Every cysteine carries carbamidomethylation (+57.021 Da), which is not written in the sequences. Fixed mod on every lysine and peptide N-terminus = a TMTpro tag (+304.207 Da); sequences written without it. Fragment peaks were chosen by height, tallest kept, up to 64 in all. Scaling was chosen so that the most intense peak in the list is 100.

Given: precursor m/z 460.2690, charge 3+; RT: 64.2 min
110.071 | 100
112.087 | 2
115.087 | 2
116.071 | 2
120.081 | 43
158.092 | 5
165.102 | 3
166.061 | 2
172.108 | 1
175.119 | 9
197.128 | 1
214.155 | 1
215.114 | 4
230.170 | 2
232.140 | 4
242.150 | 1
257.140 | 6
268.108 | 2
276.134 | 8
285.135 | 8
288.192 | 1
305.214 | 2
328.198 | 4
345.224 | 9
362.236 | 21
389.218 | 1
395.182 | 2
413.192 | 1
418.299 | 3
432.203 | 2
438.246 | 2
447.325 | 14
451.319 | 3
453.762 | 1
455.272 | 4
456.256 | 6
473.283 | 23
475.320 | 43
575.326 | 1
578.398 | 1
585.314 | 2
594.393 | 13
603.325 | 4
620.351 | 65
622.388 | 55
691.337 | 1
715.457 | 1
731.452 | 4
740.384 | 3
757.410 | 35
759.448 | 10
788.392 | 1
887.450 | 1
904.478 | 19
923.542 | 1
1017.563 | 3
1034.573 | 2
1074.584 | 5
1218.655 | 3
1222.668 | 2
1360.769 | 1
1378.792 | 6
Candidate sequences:
  GIFHFQLGR	99%
Chemical formula: C59[13C]7H100N16[15N]2O14
Calculated monoisotopic mass: 1377.7842 Da
Explained intensity: 93%
Bonds covered: 8 of 8
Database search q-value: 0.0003
From protein: RNA polymerase II subunit A C-terminal domain phosphatase (Ctdp1, A0A0G2K0J7)
Residues: 265-273
Protein's organism: Rattus norvegicus
Order not fixed by the main ion series: none
Fragment annotation:
110.071 | 100 [immonium H]
112.087 | 2 [immonium R-NH3]
115.087 | 2 [?]
116.071 | 2 [?]
120.081 | 43 [immonium F]
158.092 | 5 [y1-NH3+]
165.102 | 3 [?]
166.061 | 2 [?]
172.108 | 1 [?]
175.119 | 9 [y1+]
197.128 | 1 [?]
214.155 | 1 [internal QL-CO]
215.114 | 4 [y2-NH3+]
230.170 | 2 [?]
232.140 | 4 [y2+]
242.150 | 1 [internal QL]
257.140 | 6 [internal FH-CO]
268.108 | 2 [?]
276.134 | 8 [internal FQ]
285.135 | 8 [internal FH]
288.192 | 1 [?]
305.214 | 2 [whole tag]
328.198 | 4 [y3-NH3+]
345.224 | 9 [y3+]
362.236 | 21 [b1+]
389.218 | 1 [internal FQL]
395.182 | 2 [?]
413.192 | 1 [internal HFQ]
418.299 | 3 [?]
432.203 | 2 [internal FHF]
438.246 | 2 [?]
447.325 | 14 [a2+]
451.319 | 3 [?]
453.762 | 1 [b5++]
455.272 | 4 [y4-H2O+]
456.256 | 6 [y4-NH3+]
473.283 | 23 [y4+]
475.320 | 43 [b2+]
575.326 | 1 [?]
578.398 | 1 [?]
585.314 | 2 [?]
594.393 | 13 [a3+]
603.325 | 4 [y5-NH3+]
620.351 | 65 [y5+]
622.388 | 55 [b3+]
691.337 | 1 [?]
715.457 | 1 [?]
731.452 | 4 [a4+]
740.384 | 3 [y6-NH3+]
757.410 | 35 [y6+]
759.448 | 10 [b4+]
788.392 | 1 [?]
887.450 | 1 [y7-NH3+]
904.478 | 19 [y7+]
923.542 | 1 [?]
1017.563 | 3 [y8+]
1034.573 | 2 [b6+]
1074.584 | 5 [?]
1218.655 | 3 [?]
1222.668 | 2 [?]
1360.769 | 1 [?]
1378.792 | 6 [precursor+]

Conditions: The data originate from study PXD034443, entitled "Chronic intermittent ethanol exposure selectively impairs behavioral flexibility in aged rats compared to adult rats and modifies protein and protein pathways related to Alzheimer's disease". Derived from Rattus norvegicus. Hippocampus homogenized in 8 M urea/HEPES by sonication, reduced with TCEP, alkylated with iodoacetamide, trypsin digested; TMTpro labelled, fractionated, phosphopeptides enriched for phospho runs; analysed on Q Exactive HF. The sample: material: hippocampus; time: young adult (8 weeks old at start); tmt mix: ethanol gavage and water gavage rats; fraction: 21. The peptides come from proteins digested with trypsin. Acquisition was done on Q Exactive HF.